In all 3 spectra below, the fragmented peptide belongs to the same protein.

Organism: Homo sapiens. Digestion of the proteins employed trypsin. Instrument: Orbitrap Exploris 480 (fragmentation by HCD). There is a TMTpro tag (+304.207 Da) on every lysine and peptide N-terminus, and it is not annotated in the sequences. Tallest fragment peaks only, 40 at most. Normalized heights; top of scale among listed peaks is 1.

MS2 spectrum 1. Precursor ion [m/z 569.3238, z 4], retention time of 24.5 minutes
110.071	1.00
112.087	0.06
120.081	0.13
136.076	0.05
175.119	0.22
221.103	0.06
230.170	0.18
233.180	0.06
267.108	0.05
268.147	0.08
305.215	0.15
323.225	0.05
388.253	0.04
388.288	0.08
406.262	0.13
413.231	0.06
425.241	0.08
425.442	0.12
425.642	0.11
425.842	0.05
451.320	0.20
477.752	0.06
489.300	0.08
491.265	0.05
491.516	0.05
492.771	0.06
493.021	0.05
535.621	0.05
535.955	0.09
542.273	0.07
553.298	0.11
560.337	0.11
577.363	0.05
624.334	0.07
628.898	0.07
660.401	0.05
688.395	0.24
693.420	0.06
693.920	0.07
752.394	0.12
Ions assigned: y1 (451.32) | y5++ (628.90) | y6++ (693.42) | b1 (406.26) | b2 (553.30) | b3 (624.33) | b4 (752.39) | b2-CH4SO (489.30) | b3-CH4SO (560.34) | b4-CH4SO (688.40) | Imm-H (110.07) | cleaved tag (305.22) | y6++ isotope (693.92)
Likeliest peptide: TM[Oxidation]AQHEELMKK (confident)

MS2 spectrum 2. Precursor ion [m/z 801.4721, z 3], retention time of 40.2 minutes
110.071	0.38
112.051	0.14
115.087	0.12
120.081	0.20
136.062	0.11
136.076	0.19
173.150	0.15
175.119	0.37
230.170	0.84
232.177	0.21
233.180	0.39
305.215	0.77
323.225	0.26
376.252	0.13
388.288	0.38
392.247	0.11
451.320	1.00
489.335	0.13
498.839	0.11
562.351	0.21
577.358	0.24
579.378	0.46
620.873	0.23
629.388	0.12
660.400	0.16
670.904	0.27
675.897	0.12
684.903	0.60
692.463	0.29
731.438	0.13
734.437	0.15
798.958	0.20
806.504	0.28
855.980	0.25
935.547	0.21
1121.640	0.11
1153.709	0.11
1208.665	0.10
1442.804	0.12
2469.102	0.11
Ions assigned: y1 (451.32) | y2 (579.38) | y3 (692.46) | y4 (806.50) | y5 (935.55) | b1 (392.25) | b5 (1153.71) | b5++ (577.36) | b6++ (620.87) | b7++ (684.90) | b8++ (734.44) | b9++ (798.96) | b10++ (855.98) | y2-NH3 (562.35) | b7-H2O++ (675.90) | cleaved tag (305.22)
Likeliest peptide: SKSLESQVENLQK (confident)

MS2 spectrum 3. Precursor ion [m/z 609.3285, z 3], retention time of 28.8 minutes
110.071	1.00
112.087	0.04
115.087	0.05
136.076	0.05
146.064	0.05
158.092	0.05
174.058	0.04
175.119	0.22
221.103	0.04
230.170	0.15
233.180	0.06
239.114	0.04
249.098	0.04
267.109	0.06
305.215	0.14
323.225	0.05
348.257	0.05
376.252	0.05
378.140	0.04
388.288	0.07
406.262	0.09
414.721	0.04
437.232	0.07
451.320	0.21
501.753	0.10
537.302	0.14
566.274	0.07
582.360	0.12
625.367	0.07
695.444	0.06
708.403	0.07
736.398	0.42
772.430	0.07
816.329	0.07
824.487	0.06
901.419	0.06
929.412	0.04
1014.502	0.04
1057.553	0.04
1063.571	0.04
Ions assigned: y1 (451.32) | y2 (582.36) | y3 (695.44) | y4 (824.49) | b1 (406.26) | b2 (537.30) | b4 (736.40) | b5++ (437.23) | b6++ (501.75) | b7++ (566.27) | a4 (708.40) | internal HE-CO (239.11) | internal HE-H2O (249.10) | internal HE (267.11) | Imm-H (110.07) | cleaved tag (305.22)
Likeliest peptide: TMAQHEELMK (confident)

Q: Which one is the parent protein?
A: Nucleoprotein TPR (TPR, P12270).